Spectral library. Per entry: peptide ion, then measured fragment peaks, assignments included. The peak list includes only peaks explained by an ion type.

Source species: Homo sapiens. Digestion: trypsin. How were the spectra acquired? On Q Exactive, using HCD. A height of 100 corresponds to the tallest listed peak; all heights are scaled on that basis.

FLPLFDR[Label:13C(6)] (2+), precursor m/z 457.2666
120.08 81 imm(F)
164.11 2 y1-NH3
181.14 29 y1
183.15 31 LP-CO internal
211.14 14 LP internal
233.17 59 a2
235.11 5 FD-CO internal
261.16 9 b2
263.10 3 FD internal
279.14 3 y2-NH3
296.17 3 y2
327.19 50 y5++
358.21 2 b3
376.19 1 LFD internal
426.21 4 y3-NH3
443.24 45 y3
473.24 3 PLFD internal
539.29 1 y4-NH3
556.32 40 y4
635.36 2 y5-H2O
636.35 5 y5-NH3
653.37 100 y5
766.46 1 y6
Match probability: 0.99

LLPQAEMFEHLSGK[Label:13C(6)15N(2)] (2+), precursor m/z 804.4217
101.07 41 imm(Q)
104.05 15 imm(M)
110.07 49 imm(H)
120.08 39 imm(F)
137.12 13 y1-H2O
155.13 13 y1
199.18 37 a2
212.15 10 y2
297.16 21 PQA internal
299.18 23 y3
412.26 9 y4
426.20 9 PQAE internal
549.32 14 y5
634.30 13 y11-NH3++
682.32 9 y12-H2O++
691.34 100 y12++
825.43 14 y7
956.48 10 y8
1156.56 44 y10
1381.69 21 y12
Match probability: 0.99